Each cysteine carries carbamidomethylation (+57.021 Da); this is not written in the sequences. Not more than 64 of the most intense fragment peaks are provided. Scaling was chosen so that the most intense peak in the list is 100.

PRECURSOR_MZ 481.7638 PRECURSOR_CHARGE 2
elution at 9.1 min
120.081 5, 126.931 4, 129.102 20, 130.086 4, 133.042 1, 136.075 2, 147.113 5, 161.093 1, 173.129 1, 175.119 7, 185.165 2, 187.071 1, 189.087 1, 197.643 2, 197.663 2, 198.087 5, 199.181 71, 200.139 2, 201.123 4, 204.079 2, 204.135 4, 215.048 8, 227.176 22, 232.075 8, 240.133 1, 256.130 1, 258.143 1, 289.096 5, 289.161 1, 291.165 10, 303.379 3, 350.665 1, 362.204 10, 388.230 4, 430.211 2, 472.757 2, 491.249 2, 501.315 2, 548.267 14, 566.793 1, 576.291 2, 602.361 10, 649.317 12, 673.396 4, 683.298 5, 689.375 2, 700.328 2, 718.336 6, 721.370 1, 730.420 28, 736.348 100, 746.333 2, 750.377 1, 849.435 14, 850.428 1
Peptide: LLSTGEASGK
Probability correct: 0.99
Formula: C40H71N11O16
Bonds covered: 9 of 9
Measured neutral mass: 961.513 Da
Residues the ladder does not order: none
Annotated peaks: y1-H2O 129.102, y1-NH3 130.086, y1 147.113, ST-CO internal 161.093, LS-CO internal 173.129, GE internal 187.071, ST internal 189.087, a2 199.181, LS internal 201.123, y2 204.135, b2 227.176, y3 291.165, y4 362.204, prec-H2O²⁺ 472.757, y5 491.249, y6 548.267, y7 649.317, y8-H2O 718.336, y8 736.348, y9 849.435

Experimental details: Digestion of the proteins employed trypsin. Which fragmentation method? HCD.